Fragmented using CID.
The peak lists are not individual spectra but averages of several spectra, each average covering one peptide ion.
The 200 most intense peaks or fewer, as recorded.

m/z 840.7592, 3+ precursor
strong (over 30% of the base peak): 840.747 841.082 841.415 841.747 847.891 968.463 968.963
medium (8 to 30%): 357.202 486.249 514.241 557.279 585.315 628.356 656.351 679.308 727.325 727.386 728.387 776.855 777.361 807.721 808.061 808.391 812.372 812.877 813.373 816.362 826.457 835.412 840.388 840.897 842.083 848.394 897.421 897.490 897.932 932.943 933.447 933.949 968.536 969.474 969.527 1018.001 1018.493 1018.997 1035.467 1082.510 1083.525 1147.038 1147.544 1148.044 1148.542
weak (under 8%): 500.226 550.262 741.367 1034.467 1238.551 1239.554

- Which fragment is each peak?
  486.249 (b4) | 550.262 (y4) | 585.315 (b5) | 628.356 (a6) | 656.351 (b6) | 679.308 (y5) | 727.325 (y13^2) | 727.386 (b7) | 728.387 (b7 isotope) | 776.855 (y14^2) | 777.361 (y14^2 isotope) | 807.721 (y23^3) | 808.061 (y23^3 isotope) | 808.391 (y23^3 2nd isotope) | 812.372 (y15^2) | 812.877 (y15^2 isotope) | 813.373 (y15^2 2nd isotope) | 816.362 (y6) | 826.457 (b8) | 840.747 (parent^3) | 841.082 (parent^3 isotope) | 841.415 (parent^3 2nd isotope) | 841.747 (parent^3 3rd isotope) | 847.891 (y16^2) | 848.394 (y16^2 isotope) | 897.421 (y17^2) | 897.490 (b9) | 897.932 (y17^2 isotope) | 932.943 (y18^2) | 933.447 (y18^2 isotope) | 933.949 (y18^2 2nd isotope) | 968.463 (y19^2) | 968.536 (b10) | 968.963 (y19^2 isotope) | 969.474 (y19^2 2nd isotope) | 969.527 (b10 isotope) | 1018.001 (y20^2) | 1018.493 (y20^2 isotope) | 1018.997 (y20^2 2nd isotope) | 1034.467 (y8) | 1082.510 (y21^2) | 1147.038 (y22^2) | 1147.544 (y22^2 isotope) | 1148.044 (y22^2 2nd isotope) | 1148.542 (y22^2 3rd isotope) | 1238.551 (y10) | 1239.554 (y10 isotope)

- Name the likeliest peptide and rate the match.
  VKEEVAAVAAVGSAGFAFHEHHEK 99%